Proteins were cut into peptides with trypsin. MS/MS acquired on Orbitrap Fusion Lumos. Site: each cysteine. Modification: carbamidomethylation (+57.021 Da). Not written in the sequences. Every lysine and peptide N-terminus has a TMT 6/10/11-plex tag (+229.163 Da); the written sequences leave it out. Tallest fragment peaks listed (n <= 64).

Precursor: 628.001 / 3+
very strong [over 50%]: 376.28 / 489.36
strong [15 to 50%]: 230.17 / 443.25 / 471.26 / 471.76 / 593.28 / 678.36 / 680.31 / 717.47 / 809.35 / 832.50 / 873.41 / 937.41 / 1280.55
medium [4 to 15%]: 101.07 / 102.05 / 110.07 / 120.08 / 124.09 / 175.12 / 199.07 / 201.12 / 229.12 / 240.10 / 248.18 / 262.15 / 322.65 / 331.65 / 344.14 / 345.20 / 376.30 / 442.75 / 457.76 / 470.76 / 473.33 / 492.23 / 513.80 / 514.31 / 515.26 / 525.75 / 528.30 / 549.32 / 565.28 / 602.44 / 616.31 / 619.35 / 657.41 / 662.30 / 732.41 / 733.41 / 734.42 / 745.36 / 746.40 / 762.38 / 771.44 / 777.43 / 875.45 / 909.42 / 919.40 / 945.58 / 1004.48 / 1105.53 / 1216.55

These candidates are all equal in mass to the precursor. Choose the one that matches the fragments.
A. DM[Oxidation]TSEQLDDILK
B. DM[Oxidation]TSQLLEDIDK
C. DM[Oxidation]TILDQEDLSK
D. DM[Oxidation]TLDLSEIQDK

(A)
How many b and y ions does each candidate match? 13 for A, 5 for B, 4 for C and 5 for D.

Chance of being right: 99%
Explained peaks: Imm-Q at 101.07, Imm-E at 102.05, internal-LD-CO at 201.12, internal-LD at 229.12, whole tag at 230.17, internal-LDD at 344.14, b1+ at 345.20, y1+ at 376.28, y2+ at 489.36, b2+ at 492.23, a3+ at 565.28, b3+ at 593.28, y3+ at 602.44, b4-CH4SO+ at 616.31, b4-H2O+ at 662.30, b4+ at 680.31, y4+ at 717.47, b5-CH4SO+ at 745.36, b5+ at 809.35, y5+ at 832.50, b6-CH4SO+ at 873.41, a6+ at 909.42, b6-H2O+ at 919.40, b6+ at 937.41, y6+ at 945.58, b9-CH4SO+ at 1216.55, b9+ at 1280.55
Likely interfering peptide: GYVEVTEEEELLSR (3+, m/z 627.99): y1+ at 175.12, y2+ at 262.15, b3+ at 549.32, b4+ at 678.36, y6+ at 746.40, b5+ at 777.43, y7+ at 875.45, y8+ at 1004.48, y9+ at 1105.53